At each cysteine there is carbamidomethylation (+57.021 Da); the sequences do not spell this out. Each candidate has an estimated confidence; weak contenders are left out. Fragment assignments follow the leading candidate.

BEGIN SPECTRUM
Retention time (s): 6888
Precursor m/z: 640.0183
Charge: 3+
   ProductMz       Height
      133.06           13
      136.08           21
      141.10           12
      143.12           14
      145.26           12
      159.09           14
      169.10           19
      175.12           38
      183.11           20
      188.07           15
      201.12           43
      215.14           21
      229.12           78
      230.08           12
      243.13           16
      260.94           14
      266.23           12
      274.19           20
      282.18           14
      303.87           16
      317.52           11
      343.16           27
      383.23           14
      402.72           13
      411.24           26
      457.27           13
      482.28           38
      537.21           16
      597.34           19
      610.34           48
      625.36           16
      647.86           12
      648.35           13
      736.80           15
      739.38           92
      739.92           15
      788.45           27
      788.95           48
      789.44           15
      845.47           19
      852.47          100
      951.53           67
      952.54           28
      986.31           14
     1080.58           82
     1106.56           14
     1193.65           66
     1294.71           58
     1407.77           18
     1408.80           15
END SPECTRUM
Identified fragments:
y(1)+ 175.12
y(2)+ 274.19
y(3)+ 411.24
y(4)+ 482.28
y(5)+ 610.34
y(6)+ 739.38
y(7)+ 852.47
y(8)+ 951.53
y(9)+ 1080.58
y(10)+ 1193.65
y(10)++ 597.34
y(11)+ 1294.71
y(11)++ 647.86
y(13)++ 739.92
y(14)++ 788.45
y(15)++ 845.47
b(2)+ 229.12
b(3)+ 343.16
a(2)+ 201.12
int PA-CO 141.10
int PA 169.10
int LT 215.14
int DN 230.08
int LE 243.13
int PAL 282.18
int PALT 383.23
y(14)++ iso1 788.95
Proposed sequence: LDNPALTLEVLEQAHVR
ID confidence: very strong, 99%
Chemical formula: C84H140N24O27
Calculated monoisotopic mass: 1917.0320 Da
Precursor error: +0.6 ppm
Explained intensity: 75%
Neutral mass: 1917.033 Da
Peptide ends: one end was not made by the enzyme
Order taken from the database: L1-D2, A5-L6

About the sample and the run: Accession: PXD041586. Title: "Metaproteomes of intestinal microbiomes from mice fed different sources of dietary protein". Recorded for this sample: strain: C57BL/6J; material: feces; treatment: 20% casein protein diet. Protease: trypsin. Instrument: Q Exactive HF (fragmentation by HCD).